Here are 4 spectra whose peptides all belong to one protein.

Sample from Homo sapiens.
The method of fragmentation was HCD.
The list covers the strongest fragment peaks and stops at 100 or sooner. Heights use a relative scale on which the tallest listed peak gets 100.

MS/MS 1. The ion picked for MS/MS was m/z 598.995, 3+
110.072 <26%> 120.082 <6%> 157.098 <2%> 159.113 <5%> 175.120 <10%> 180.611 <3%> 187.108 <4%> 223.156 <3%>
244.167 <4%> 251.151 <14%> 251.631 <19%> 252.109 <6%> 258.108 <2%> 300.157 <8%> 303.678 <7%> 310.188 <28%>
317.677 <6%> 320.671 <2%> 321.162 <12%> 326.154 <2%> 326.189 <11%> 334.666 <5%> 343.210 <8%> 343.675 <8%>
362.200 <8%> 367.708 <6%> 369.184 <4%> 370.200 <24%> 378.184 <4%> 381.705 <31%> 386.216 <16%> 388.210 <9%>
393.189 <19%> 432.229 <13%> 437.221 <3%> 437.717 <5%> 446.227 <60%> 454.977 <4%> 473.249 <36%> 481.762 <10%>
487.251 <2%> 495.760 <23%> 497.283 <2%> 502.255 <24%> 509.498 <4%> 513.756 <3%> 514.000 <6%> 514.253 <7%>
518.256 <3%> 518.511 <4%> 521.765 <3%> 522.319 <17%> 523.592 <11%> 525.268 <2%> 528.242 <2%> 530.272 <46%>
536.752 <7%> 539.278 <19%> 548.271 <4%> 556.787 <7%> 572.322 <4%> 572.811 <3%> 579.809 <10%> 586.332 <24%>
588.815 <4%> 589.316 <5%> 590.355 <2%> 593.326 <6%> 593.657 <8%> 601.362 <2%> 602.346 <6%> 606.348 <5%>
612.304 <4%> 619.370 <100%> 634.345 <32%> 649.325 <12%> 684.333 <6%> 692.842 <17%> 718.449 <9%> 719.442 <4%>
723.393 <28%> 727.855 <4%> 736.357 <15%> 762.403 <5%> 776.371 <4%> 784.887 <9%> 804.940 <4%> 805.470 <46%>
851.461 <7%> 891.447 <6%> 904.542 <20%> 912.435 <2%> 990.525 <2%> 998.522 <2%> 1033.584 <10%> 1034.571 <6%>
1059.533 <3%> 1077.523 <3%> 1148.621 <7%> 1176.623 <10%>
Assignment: SVRPGHQEVSVPPHLR [0.99]
Explained peaks:
mz,ion
619.370,y5
446.227,b8^2
530.272,b10-18^2
805.470,y7
634.345,b6
381.705,b7^2
310.188,y5^2
110.072,imm(H)
495.760,b9^2
904.542,y8
539.278,b10^2
522.319,y4
251.151,HL internal
1033.584,y9
1176.623,b11
175.120,y1
579.809,b11-18^2
343.210,b3
593.657,parent-17^3 iso1
1148.621,a11
593.326,parent-17^3
317.677,b6^2
602.346,y5-17
891.447,b8
606.348,a6
589.316,b11^2 iso1
159.113,a2
762.403,b7
437.717,b8-17^2
572.322,y10-18^2
187.108,b2
588.815,b11^2
804.940,y14^2
223.156,HL-28 internal
1059.533,b10-18
437.221,b8-18^2
572.811,y10-17^2
258.108,QE internal
487.251,b9-17^2
497.283,b5

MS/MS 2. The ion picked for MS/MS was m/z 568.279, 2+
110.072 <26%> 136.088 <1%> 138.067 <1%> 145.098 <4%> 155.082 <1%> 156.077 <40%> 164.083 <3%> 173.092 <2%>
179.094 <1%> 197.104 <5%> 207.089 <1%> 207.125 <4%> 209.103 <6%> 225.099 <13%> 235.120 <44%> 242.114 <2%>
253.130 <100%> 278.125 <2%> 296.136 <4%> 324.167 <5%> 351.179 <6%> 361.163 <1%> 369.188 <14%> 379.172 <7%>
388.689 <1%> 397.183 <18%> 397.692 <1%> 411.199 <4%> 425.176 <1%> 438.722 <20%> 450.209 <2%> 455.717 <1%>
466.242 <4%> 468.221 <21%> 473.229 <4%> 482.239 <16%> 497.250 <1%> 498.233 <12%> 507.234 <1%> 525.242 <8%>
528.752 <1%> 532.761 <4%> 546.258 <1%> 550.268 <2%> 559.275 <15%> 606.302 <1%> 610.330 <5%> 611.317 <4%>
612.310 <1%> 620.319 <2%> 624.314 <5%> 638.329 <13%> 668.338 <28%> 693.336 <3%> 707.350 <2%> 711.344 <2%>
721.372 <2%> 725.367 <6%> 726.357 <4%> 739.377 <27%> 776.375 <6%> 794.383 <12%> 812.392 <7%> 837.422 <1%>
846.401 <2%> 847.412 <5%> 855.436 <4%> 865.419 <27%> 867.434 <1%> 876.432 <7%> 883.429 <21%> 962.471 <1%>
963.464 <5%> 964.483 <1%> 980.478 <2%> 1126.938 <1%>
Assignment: ATSHAGLSSAPH [0.99]
Explained peaks:
mz,ion
253.130,y2
235.120,y2-18
156.077,y1
668.338,y7
865.419,b10-18
739.377,y8
110.072,imm(H)
468.221,b5
883.429,b10
438.722,y9^2
397.183,b4
482.239,y10^2
559.275,parent-18^2
369.188,a4
225.099,SH internal
638.329,b7
498.233,y5
794.383,b9-18
525.242,b6
812.392,b9
379.172,b4-18
876.432,y9
725.367,b8
209.103,HA internal
963.464,y10
197.104,SH-28 internal
324.167,y3
610.330,a7
611.317,y6
532.761,y11^2
296.136,SHA internal
473.229,y10-18^2
145.098,a2
855.436,a10
411.199,y4
242.114,b3-18
450.209,b5-18
707.350,b8-18
980.478,b11
721.372,y8-18
620.319,b7-18
278.125,SHA-18 internal
173.092,b2
962.471,b11-18
207.089,SH-18 internal
155.082,b2-18
497.250,a6
397.692,b9-18^2
138.067,y1-18
507.234,b6-18

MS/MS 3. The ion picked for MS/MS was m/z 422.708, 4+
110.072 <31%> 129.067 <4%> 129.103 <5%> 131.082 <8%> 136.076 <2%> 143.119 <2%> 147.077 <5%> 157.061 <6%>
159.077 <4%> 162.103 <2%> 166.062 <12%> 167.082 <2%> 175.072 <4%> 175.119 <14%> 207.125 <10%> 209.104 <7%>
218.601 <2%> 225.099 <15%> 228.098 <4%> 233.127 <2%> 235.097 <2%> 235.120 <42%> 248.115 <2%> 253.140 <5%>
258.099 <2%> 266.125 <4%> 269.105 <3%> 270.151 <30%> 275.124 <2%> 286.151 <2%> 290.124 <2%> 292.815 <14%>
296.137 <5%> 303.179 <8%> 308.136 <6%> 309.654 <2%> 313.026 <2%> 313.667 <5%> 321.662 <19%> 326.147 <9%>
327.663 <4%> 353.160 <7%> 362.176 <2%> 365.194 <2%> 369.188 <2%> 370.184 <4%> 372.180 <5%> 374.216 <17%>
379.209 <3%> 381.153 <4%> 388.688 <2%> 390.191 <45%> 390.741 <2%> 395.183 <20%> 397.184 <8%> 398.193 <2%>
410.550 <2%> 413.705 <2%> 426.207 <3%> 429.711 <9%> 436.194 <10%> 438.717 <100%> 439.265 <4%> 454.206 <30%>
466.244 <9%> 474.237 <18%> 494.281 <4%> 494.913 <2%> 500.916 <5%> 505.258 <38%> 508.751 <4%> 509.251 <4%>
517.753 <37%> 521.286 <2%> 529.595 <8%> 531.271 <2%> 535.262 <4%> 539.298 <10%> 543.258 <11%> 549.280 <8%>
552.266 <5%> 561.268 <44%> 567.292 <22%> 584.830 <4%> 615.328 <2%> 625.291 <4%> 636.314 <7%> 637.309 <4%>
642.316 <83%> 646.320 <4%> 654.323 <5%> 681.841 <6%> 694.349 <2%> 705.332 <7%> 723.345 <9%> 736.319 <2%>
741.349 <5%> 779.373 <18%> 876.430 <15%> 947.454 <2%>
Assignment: TSHAGLSSAPHHMAQR [0.99]
Explained peaks:
mz,ion
438.717,y7^2
642.316,y5
390.191,y6^2
561.268,y10^2
235.120,PH internal
505.258,y4
517.753,y9^2
110.072,imm(H)
454.206,b5
567.292,b6
321.662,y5^2
474.237,y8^2
779.373,y6
374.216,y3
876.430,y7
225.099,SH internal
292.815,y7^3
175.119,y1
207.125,PH-28 internal
539.298,a6
436.194,b5-18
326.147,b3
723.345,b8-18
303.179,y2
131.082,SA-28 internal
549.280,b6-18
529.595,y15^3
397.184,b4
636.314,b7-18
353.160,SHAG internal
209.104,HA internal
157.061,SS-18 internal
681.841,y13^2
308.136,b3-18
654.323,b7
147.077,SS-28 internal
372.180,PHH internal
552.266,y10-18^2
296.137,SHA internal
741.349,b8
327.663,b7^2
159.077,SA internal
129.067,AG internal
175.072,SS internal
625.291,y5-17
266.125,HAG internal
508.751,y9-18^2
509.251,y9-18^2 iso1
646.320,y12^2
379.209,HAGL internal
362.176,b8-18^2
369.188,a4
286.151,y2-17
275.124,HH internal
218.601,b5-18^2

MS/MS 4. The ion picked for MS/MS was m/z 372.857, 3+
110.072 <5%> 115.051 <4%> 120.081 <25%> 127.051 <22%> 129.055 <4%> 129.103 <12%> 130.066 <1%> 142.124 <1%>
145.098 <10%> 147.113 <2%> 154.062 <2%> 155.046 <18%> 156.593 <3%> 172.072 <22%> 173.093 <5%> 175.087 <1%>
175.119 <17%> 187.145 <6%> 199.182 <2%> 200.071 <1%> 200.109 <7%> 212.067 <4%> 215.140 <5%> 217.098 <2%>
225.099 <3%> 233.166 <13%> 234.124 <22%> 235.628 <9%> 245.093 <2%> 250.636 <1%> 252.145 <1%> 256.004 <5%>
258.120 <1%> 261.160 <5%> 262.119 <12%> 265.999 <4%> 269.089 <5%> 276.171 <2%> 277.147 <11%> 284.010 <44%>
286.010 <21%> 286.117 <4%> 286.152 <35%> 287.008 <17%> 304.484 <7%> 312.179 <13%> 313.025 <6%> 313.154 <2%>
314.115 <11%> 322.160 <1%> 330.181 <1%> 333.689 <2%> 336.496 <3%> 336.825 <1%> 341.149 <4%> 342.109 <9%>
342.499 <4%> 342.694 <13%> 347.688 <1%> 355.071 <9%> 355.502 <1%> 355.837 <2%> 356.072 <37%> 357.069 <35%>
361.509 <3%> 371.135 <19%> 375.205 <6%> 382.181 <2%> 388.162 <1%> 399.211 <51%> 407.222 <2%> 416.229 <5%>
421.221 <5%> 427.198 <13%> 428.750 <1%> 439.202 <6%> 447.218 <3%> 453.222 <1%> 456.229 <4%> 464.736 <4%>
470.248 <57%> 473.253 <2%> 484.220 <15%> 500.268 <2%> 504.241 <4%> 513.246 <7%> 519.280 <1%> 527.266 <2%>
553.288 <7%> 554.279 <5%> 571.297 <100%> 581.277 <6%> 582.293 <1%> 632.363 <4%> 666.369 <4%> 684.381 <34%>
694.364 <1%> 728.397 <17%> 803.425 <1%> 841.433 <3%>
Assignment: GNNFLTASHR [0.99]
Explained peaks:
mz,ion
571.297,y5
470.248,y4
399.211,y3
286.152,y5^2
684.381,y6
120.081,imm(F)
234.124,NF-28 internal
172.072,b2
155.046,b2-17
175.119,y1
312.179,y2
342.694,y6^2
233.166,FL-28 internal
262.119,NF internal
277.147,y5-18^2
145.098,TA-28 internal
235.628,y4^2
553.288,y5-18
200.109,y3^2
375.205,NFL internal
187.145,LT-28 internal
215.140,LT internal
261.160,FL internal
269.089,b3-17
416.229,y7^2
173.093,TA internal
110.072,imm(H)
666.369,y6-18
286.117,b3
464.736,y8-17^2
156.593,y2^2
225.099,SH internal
333.689,y6-18^2
382.181,y3-17
154.062,b2-18
473.253,y8^2
407.222,y7-18^2
258.120,a3
453.222,y4-17

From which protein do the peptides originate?
Ankyrin repeat domain-containing protein 55 (ANKRD55, Q3KP44).

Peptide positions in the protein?
GNNFLTASHR (443-452), ATSHAGLSSAPH (453-464), TSHAGLSSAPHHMAQR (454-469), SVRPGHQEVSVPPHLR (521-536).

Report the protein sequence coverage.
Coverage: 43 of 614 residues, 7%.